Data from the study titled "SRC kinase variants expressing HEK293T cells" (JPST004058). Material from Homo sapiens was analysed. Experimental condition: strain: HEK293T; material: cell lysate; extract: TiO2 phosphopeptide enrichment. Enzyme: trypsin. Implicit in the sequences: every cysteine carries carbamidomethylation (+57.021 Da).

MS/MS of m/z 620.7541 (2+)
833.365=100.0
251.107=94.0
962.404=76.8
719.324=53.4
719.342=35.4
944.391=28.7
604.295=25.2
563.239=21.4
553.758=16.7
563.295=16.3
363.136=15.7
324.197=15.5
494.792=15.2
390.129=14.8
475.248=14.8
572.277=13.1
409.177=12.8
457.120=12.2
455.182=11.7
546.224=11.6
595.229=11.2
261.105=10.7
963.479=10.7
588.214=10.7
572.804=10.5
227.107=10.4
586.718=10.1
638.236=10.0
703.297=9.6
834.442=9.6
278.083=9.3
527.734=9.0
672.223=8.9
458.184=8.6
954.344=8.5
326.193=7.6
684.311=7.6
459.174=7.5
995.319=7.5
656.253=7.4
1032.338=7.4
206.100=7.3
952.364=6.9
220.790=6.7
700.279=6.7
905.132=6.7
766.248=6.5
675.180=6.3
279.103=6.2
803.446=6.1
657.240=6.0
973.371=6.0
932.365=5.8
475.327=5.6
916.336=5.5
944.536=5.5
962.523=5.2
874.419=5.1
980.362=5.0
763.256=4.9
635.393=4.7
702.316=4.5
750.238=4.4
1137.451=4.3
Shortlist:
#1 DYENDEDVNK [near certain]
Mods: none
Mass error: +3.6 ppm
Explained intensity: 49%
Cleavages seen: 7 of 9
Organism: Homo sapiens
Measured neutral mass: 1239.494 Da
Assigned peaks:
| m/z | ion |
|---|---|
| 251.107 | a2 |
| 279.103 | b2 |
| 390.129 | b3-H2O |
| 459.174 | int(DEDV) |
| 475.248 | y4 |
| 563.239 | y9^2 |
| 604.295 | y5 |
| 719.324 | y6 |
| 766.248 | b6 |
| 833.365 | y7 |
| 944.391 | y8-H2O |
| 962.404 | y8 |
| 980.362 | b8 |